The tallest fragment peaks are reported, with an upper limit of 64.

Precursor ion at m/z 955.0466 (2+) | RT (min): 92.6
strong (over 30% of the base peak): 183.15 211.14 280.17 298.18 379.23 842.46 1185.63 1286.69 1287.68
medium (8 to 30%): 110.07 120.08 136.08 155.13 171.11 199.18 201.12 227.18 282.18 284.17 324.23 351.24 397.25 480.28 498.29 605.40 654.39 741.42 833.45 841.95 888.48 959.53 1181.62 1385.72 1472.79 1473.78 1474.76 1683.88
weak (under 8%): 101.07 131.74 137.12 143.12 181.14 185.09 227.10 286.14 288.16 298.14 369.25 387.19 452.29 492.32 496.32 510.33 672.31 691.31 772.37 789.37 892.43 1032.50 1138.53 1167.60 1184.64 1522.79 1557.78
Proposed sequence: LLPLSVTPEAFSGTVIEK[+8.0142]
Estimated probability: 99%
Mods: a heavy SILAC label on K18
Mass error: +4.6 ppm
Matched intensity: 51%
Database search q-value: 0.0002
From protein: Unconventional prefoldin RPB5 interactor 1 (URI1, O94763)
Taxon: Homo sapiens
Order not shown by the fragments: P8-E9, G13-T14
Annotation: immonium F at 120.08; y(1)-18 at 137.12; y(1) at 155.13; a(2) at 199.18; b(2) at 227.18; int. PLS-18 at 280.17; y(2) at 284.17; int. SVT at 288.16; int. PLS at 298.18; b(3) at 324.23; y(3) at 397.25; y(4) at 496.32; int. PLSVT at 498.29; b(6)-18 at 605.40; y(6) at 654.39; y(7) at 741.42; y(16)-17(2+) at 833.45; y(16)(2+) at 841.95; y(8) at 888.48; y(9) at 959.53; y(11)-18 at 1167.60; y(11) at 1185.63; y(12) at 1286.69; y(13) at 1385.72; y(14) at 1472.79; y(14) isotope at 1473.78

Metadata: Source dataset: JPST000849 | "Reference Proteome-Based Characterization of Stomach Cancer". Source species: Homo sapiens. Conditions of this sample: strain: SNU-16; material: cells; health: stomach cancer; fraction: fraction 6. Proteins were subjected to digestion with trypsin. Instrument used: Q Exactive. Fragmentation used: HCD.